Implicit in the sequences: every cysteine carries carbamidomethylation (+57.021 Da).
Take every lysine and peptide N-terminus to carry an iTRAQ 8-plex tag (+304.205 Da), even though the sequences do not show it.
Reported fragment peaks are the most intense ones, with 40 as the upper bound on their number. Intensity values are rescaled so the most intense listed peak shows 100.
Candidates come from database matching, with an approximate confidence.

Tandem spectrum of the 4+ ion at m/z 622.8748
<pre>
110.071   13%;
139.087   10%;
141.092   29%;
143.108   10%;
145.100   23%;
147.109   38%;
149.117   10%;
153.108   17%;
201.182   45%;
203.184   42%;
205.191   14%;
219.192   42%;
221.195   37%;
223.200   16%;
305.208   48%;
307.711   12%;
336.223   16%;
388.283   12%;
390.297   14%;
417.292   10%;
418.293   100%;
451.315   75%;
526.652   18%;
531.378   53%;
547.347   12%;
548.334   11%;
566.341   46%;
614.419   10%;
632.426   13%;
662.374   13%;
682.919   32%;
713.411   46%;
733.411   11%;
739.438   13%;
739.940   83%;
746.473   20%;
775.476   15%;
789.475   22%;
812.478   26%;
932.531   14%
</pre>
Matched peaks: whole tag = 305.208 | a1 = 390.297 | b1 = 418.293 | y1 = 451.315 | b2 = 531.378 | internal-KN = 547.347 | y2-H2O = 548.334 | y2 = 566.341 | b3-H2O = 614.419 | b3 = 632.426 | internal-DKN = 662.374 | b8 2+ = 682.919 | y3 = 713.411 | internal-ADKN = 733.411 | b9 2+ = 739.940 | b5 = 746.473 | b10 2+ = 789.475 | y4 = 812.478 | b7 = 932.531
Candidate peptides: {"ILTGGADKNVVVFDK": "99%"}
Mods: only the fixed ones
Elemental formula: C92[13C]21H190N27[15N]3O31
Error: -5.1 ppm
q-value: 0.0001
Source protein: Pre-mRNA-processing factor 19 (PRPF19, A0A8C2RNM1)
Location: 243-257

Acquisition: The sample was sourced from Capra hircus. Experimental condition: strain: Anhui white goat; material: ovary; itraq mix: prepubertal and pubertal ovaries. Proteolysis: trypsin. Tandem mass spectra were obtained on Q Exactive HF.